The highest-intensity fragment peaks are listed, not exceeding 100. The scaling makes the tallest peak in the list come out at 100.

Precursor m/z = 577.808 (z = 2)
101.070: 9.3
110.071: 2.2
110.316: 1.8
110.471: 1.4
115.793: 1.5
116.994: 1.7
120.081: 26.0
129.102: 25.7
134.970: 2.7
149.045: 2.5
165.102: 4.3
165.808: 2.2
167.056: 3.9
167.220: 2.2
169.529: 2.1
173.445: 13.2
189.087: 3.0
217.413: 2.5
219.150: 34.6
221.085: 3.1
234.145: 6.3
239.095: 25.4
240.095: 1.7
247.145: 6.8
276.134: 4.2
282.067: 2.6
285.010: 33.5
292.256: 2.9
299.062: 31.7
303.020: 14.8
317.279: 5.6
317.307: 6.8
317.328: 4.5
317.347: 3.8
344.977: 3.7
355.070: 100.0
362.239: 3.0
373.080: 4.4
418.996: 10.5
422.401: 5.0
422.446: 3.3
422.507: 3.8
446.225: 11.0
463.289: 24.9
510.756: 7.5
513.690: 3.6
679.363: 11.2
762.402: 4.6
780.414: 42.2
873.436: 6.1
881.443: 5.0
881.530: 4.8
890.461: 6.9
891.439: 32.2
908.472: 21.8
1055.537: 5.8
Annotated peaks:
m/z 101.070: imm(Q)
m/z 120.081: imm(F)
m/z 129.102: y1-H2O
m/z 219.150: a2
m/z 234.145: y2
m/z 247.145: b2
m/z 362.239: y3
m/z 446.225: y8-NH3²⁺
m/z 463.289: y4
m/z 679.363: y6
m/z 762.402: y7-H2O
m/z 780.414: y7
m/z 890.461: y8-H2O
m/z 891.439: y8-NH3
m/z 908.472: y8
m/z 1055.537: y9
Plausible peptides:
1. VFQTTDTKSK	99%
Mods: none | Monoisotopic mass: 1153.5979 Da | Cleavages seen: 7 of 9 | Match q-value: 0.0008 | Species: Homo sapiens | Stretches of unproven order: T5-D6, S9-K10

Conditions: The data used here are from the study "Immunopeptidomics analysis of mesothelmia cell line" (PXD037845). The sample was sourced from Homo sapiens. No enzymatic digestion preceded the measurement of these peptides. Acquisition instrument: Orbitrap Fusion.